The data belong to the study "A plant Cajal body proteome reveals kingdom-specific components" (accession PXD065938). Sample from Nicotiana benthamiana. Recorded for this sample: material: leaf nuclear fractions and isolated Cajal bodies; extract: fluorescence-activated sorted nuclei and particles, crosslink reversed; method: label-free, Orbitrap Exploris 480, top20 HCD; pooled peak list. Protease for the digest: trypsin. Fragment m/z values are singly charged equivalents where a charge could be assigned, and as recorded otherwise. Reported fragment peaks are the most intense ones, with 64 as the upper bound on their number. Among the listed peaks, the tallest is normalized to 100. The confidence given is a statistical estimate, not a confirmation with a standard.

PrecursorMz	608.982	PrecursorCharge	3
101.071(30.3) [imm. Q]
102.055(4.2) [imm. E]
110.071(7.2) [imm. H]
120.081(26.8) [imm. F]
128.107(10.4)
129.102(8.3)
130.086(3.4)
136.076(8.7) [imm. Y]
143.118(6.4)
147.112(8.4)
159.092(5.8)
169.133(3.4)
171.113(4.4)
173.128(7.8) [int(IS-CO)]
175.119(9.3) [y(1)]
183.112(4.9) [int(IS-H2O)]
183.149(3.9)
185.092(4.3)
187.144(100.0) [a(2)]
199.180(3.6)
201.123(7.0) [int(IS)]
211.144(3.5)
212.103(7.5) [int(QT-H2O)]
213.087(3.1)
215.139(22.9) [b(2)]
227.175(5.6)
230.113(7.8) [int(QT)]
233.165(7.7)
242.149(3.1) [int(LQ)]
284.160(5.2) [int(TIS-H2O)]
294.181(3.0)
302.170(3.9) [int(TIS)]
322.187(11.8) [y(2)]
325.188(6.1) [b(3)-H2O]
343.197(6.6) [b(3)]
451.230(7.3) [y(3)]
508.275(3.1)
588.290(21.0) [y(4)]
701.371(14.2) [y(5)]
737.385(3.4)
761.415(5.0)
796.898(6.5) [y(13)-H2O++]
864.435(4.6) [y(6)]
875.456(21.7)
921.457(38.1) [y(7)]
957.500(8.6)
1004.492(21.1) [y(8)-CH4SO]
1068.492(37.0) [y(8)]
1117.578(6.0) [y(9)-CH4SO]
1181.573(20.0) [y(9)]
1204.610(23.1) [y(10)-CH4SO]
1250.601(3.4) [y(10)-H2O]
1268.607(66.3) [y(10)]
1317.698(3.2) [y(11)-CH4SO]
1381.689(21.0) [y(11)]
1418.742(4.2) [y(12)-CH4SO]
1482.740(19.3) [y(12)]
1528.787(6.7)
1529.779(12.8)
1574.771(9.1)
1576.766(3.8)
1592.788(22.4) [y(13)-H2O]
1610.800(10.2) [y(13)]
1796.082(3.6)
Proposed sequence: TLQTISLM(+15.99)GYLHEFR, 99%
Mods: oxidation on M8
Formula: C82H129N21O24S
Monoisotopic mass: 1823.9240 Da
Intensity explained: 79%
Cleavages seen: 13 of 14
Observed mass: 1823.924 Da